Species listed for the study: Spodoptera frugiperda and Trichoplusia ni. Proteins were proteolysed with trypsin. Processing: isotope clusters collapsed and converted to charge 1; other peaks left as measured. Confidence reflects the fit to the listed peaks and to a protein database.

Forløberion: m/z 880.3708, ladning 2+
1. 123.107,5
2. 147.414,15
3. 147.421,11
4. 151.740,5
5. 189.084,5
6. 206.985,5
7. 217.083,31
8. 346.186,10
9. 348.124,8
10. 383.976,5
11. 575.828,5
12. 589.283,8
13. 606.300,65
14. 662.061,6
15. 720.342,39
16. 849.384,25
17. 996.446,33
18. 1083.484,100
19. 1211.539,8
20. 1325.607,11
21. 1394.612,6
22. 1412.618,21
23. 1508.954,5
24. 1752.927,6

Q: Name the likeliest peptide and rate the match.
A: SEMSNQSFENPYGNR
Confidence: confident, 99%

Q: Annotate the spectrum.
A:
189.084	a2
217.083	b2
346.186	y3
348.124	b3
589.283	y5-NH3
606.300	y5
720.342	y6
849.384	y7
996.446	y8
1083.484	y9
1211.539	y10
1325.607	y11
1394.612	y12-H2O
1412.618	y12

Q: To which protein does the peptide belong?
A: Tight junction protein ZO-1-like isoform X1 (LOC113499368, A0A7E5W4N3, Trichoplusia ni), residues 1605 to 1619.

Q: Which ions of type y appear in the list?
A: y3, y5, y6, y7, y8, y9, y10, y11 and y12.

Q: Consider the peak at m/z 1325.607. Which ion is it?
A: The ion at m/z 1325.607 is y11, corresponding to the last 11 residues (NQSFENPYGNR), charge 1+.